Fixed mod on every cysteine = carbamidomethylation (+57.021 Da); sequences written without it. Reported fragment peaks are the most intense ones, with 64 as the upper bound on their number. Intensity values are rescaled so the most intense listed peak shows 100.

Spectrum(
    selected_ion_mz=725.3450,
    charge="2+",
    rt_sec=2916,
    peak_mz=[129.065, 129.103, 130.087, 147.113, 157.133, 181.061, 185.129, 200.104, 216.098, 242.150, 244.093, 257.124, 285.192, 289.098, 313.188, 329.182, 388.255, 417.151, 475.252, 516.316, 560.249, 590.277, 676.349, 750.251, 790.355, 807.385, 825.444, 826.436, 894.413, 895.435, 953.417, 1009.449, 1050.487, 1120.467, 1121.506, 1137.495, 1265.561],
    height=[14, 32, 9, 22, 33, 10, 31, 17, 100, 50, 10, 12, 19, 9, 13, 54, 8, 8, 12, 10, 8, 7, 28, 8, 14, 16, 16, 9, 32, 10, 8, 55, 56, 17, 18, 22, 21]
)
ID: LAGAQDSMCQQIK
Match confidence: secure, 99%
Other candidates: none
PTMs: only the fixed ones
Monoisotopic mass: 1448.6752 Da
Precursor error: +0.2 ppm
Organism: Rattus norvegicus
Precursor neutral mass: 1448.675 Da
Peak identities: 147.113 y(1), 388.255 y(3), 516.316 y(4), 676.349 y(5), 807.385 y(6), 894.413 y(7), 1009.449 y(8), 1137.495 y(9), 1265.561 y(11), 185.129 b(2), 242.150 b(3), 313.188 b(4), 129.103 y(1)-H2O, 130.087 y(1)-NH3, 790.355 y(6)-NH3, 1120.467 y(9)-NH3, 560.249 y(9)-H2O++, 157.133 a(2), 285.192 a(4), 129.065 internal-AG, 200.104 internal-AQ, 216.098 internal-QD-CO, 244.093 internal-QD, 257.124 internal-QQ, 289.098 internal-CQ

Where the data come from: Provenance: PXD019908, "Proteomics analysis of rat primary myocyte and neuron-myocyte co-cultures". The material is from Rattus norvegicus. The sample: material: neonatal cardiomyocyte and sympathetic neuron co-culture cells; treatment: co-culture with sympathetic stellate neurons. Digest: trypsin. The mass spectrometer was Q Exactive.